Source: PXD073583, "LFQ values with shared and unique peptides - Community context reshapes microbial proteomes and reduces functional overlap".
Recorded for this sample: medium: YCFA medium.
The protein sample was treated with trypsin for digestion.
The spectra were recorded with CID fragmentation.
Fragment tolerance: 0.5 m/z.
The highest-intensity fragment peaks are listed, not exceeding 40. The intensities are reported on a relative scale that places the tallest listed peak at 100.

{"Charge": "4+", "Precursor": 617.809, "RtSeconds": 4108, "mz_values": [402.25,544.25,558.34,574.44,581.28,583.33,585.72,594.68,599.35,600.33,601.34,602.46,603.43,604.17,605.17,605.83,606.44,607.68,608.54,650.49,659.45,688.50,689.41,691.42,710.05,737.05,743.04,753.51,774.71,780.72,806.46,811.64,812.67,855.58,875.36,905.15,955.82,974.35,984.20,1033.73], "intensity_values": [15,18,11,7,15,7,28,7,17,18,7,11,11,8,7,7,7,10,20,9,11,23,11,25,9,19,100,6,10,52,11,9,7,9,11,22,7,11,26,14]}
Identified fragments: [(402.25, "y3 +VQR"), (558.34, "y5 +GV"), (659.45, "y6 +T"), (650.49, "y16(3+)"), (743.04, "y18(3+) +YN[Deamidated]"), (780.72, "y19(3+) +I"), (604.17, "b15(3+)"), (955.82, "b16(2+) +T")]
Candidates, best first:
- GAIYN[Deamidated]EYFEKEHDIVTGVVQR	0.25
- GAIYNEYFEKEHDIVTGVVQR selected as M+1	0.20
- something else	0.55